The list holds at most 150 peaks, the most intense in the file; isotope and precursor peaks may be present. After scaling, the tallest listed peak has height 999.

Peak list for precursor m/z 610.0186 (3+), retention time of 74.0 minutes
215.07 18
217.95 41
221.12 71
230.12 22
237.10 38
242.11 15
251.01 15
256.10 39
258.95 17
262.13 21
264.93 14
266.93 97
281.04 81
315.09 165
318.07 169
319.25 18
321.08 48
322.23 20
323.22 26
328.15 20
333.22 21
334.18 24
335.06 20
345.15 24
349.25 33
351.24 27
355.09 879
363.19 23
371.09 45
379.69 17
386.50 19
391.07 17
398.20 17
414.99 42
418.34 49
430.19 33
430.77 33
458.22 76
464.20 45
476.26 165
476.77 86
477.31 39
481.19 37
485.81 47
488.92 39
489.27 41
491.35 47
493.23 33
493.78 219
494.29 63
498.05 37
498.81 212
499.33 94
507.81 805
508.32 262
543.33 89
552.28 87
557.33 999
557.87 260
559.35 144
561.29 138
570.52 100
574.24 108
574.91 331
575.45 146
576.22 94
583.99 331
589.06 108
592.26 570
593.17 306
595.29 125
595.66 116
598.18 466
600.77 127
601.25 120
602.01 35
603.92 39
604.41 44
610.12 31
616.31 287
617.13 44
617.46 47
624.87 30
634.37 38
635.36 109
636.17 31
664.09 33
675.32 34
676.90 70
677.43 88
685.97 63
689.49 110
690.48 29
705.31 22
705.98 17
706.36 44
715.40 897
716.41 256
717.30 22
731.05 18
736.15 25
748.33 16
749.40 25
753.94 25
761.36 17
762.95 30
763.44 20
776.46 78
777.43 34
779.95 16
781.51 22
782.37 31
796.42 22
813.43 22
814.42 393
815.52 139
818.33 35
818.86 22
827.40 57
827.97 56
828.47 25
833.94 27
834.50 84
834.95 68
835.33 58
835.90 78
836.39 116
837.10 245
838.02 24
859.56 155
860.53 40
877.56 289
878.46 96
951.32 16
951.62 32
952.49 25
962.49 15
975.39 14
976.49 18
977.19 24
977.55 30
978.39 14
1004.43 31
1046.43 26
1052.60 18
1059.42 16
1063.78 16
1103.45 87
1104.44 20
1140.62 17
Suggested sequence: [TMTpro]-ITGISTHVVGTPWR (99%)
Mods: a TMTpro tag on the N-terminus | Formula: C77[13C]7H135N21[15N]2O22 | Explained intensity: 41% | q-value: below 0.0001 | Residues the ladder does not order: T2-I4, P12-R14
Explained peaks: 318.07 -> y8^3, 418.34 -> b1, 458.22 -> y3, 476.26 -> y8^2, 491.35 -> a2, 498.81 -> b7-H2O^2, 507.81 -> b7^2, 557.33 -> b8^2, 559.35 -> y4, 561.29 -> y10-H2O^2, 570.52 -> y10^2, 616.31 -> y5, 617.13 -> y5 iso1, 635.36 -> b10^2, 689.49 -> b4, 690.48 -> b4 iso1, 715.40 -> y6, 716.41 -> y6 iso1, 776.46 -> b5, 777.43 -> b5 iso1, 814.42 -> y7, 815.52 -> y7 iso1, 859.56 -> b6-H2O, 860.53 -> b6-H2O iso1, 877.56 -> b6, 878.46 -> b6 iso1, 951.62 -> y8, 952.49 -> y8 iso1, 1052.60 -> y9

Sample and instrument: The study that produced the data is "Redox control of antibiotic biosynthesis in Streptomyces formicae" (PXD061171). Sample: Streptomyces formicae. Conditions of this sample: material: whole-cell biomass; medium: SFM agar; time: 5 days growth. Protease used: trypsin. Spectra were acquired by CID fragmentation; the instrument was Orbitrap Eclipse. The fragment scans are low resolution (about ±0.5 m/z).